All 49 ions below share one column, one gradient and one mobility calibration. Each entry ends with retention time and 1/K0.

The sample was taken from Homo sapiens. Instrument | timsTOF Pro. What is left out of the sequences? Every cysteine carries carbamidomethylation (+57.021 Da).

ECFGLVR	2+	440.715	41.1	0.809
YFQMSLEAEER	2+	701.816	54.4	1.007
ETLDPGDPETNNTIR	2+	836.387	41.2	1.043
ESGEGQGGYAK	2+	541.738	0.8	0.838
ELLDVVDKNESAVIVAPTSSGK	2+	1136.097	67.3	1.292
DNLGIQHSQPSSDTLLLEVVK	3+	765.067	74.3	0.934
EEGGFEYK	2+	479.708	27.2	0.819
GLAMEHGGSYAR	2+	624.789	23.9	0.946
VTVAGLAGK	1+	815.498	32.9	1.165
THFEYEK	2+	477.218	15.7	0.825
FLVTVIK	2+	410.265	55.4	0.771
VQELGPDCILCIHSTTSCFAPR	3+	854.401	71.0	0.999
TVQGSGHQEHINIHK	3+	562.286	14.6	0.834
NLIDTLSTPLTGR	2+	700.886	76.6	0.995
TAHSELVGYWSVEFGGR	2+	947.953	68.2	1.154
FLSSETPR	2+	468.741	28.5	0.846
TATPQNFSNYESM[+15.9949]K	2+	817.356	35.7	1.039
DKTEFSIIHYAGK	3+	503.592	45.3	0.832
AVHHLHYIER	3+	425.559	14.6	0.763
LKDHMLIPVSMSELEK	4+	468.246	61.6	0.825
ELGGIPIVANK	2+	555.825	54.7	0.881
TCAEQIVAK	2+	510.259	24.5	0.870
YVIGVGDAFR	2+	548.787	58.7	0.889
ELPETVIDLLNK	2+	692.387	85.3	0.979
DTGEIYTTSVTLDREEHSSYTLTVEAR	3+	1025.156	63.0	1.111
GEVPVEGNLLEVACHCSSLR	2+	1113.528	67.4	1.331
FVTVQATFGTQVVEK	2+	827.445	62.4	1.087
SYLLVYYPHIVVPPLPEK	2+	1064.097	89.0	1.285
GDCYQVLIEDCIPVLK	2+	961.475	86.3	1.149
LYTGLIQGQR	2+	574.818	44.1	0.900
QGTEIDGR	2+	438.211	12.1	0.775
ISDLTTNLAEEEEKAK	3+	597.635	45.7	0.874
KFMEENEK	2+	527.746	11.6	0.867
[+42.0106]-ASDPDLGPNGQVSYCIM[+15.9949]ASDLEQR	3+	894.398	55.7	0.980
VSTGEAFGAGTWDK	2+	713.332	48.7	0.988
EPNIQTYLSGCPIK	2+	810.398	64.3	1.051
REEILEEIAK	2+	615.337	43.9	0.932
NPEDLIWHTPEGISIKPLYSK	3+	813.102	76.8	0.985
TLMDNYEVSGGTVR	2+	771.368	48.6	1.020
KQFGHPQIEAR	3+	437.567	19.4	0.820
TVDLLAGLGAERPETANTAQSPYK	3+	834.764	65.1	1.056
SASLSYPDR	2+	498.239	29.0	0.833
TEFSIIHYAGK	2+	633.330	48.0	0.960
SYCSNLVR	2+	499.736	28.5	0.842
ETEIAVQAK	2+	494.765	25.6	0.838
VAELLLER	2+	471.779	49.8	0.834
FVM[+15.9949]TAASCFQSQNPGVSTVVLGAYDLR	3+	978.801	71.0	1.200
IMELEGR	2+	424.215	32.7	0.803
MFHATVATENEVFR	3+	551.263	49.2	0.820